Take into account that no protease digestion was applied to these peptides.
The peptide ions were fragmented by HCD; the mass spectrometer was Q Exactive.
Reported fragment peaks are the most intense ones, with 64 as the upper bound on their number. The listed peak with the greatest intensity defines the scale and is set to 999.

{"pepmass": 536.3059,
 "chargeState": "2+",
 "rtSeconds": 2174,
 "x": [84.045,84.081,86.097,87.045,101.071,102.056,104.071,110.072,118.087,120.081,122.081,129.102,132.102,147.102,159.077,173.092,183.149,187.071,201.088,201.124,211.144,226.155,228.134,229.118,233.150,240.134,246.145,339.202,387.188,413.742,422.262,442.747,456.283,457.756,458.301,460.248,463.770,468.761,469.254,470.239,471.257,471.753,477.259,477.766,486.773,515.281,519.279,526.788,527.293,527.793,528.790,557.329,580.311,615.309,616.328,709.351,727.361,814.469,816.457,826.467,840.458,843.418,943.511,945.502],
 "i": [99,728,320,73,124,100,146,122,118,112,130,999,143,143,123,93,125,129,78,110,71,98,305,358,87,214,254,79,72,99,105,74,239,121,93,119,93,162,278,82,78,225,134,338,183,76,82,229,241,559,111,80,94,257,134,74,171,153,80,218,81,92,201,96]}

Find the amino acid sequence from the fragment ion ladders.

Precursor at m/z 536.3059 and 2+, hence neutral mass 1070.597 Da.

y fragments, read from the C-terminus, starting with one water and one proton (19.018):
y1 118.087: +99.069 = V
y2 246.145: +128.058 = Q
y4 456.283: +210.138 = possibly L/I + P (order not shown)
y5 557.329: +101.046 = T
y7 814.469: +257.140 = possibly E + K, or R + T (order not shown)
y8 943.511: +129.042 = E
Between the last y ion and the whole peptide (MH+): 128.09 = K

Stepping through the b ions from the N-terminus, beginning from a proton (1.007):
b(n) 387.188: +386.181 = a gap that this step does not resolve
b(n) 515.281: +128.093 = K
b(n) 616.328: +101.047 = T
b(n) 826.467: +210.139 = possibly L/I + P (order not shown)
Between the last b ion and the whole peptide (MH+ - H2O): 227.13 = possibly A + R, or L/I + N, or Q + V (order not shown)

Between the cleavages of b 387.188 and y 814.469, by the precursor mass: 129.05 = E

Partial sequence: KEEKT[gap 210.139]QV.

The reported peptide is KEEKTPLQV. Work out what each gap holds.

- PL: calculated 210.137, observed 210.139
The whole peptide comes to 1070.597 Da, against 1070.597 measured.

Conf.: high
Assigned peaks:
84.08 K-NH3 immonium
527.79 precursor-NH3++
229.12 y2-NH3+
477.77 b8++
86.10 L/I immonium
228.13 y2-H2O+
469.25 b8-NH3++
246.15 y2+
456.28 y4+
826.47 b7+
240.13 b2-H2O+
943.51 y8+
468.76 b8-H2O++
814.47 y7+
616.33 b5+
101.07 Q immonium
118.09 y1+
102.06 E immonium
413.74 b7++
84.05 E-H2O immonium
557.33 y5+
339.20 PLQ internal
515.28 b4+
387.19 b3+